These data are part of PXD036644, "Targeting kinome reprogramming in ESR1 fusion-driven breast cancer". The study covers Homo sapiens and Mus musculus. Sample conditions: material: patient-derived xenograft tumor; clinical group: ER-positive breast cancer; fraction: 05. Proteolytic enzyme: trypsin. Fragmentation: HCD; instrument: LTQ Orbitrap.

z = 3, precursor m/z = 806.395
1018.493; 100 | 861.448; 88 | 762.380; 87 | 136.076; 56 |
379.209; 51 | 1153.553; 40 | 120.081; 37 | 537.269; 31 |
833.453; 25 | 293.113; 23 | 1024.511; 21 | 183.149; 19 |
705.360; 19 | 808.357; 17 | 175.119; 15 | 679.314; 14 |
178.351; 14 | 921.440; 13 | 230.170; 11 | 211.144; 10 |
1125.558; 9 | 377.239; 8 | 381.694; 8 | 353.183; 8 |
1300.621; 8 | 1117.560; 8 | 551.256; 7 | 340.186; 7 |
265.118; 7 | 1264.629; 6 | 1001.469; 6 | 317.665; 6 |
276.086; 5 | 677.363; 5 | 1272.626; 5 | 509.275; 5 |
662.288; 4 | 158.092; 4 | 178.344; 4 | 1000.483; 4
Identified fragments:
  175.119 y1 +R
  379.209 y3 +GF
  551.256 y5 +GD
  679.314 y6 +Q
  808.357 y7 +E
  921.440 y8 +L
  1018.493 y9 +P
  1117.560 y10 +V
  1264.629 y11 +F
  377.239 b1 +(tmt)-F
  537.269 b2 +C(cam)
  705.360 b4 +PA
  762.380 b5 +G
  861.448 b6 +V
  1024.511 b7 +Y
  1153.553 b8 +E
  1300.621 b9 +F
  158.092 y1-NH3
  662.288 y6-NH3
  1000.483 y9-H2O
  1001.469 y9-NH3
  509.275 a2
  677.363 a4
  833.453 a6
  1125.558 a8
  1272.626 a9
  183.149 internal PL-CO
  211.144 internal PL
  265.118 internal YE-CO
  293.113 internal YE
  340.186 internal PLE
  120.081 F immonium
  136.076 Y immonium
  230.170 tag ion
What it could be:
* (tmt)-FC(cam)PAGVYEFVPLEQGDGFR (confident, 99%)
PTMs: a TMT 6/10/11-plex tag on the N-terminus and carbamidomethylation on C2
Theoretical neutral mass: 2416.1725 Da
Cleavages seen: 15 of 18
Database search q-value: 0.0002
Taxon: Mus musculus
Precursor neutral mass: 2416.163 Da
Residues the ladder does not order: P3-A4, G15-D16, G17-F18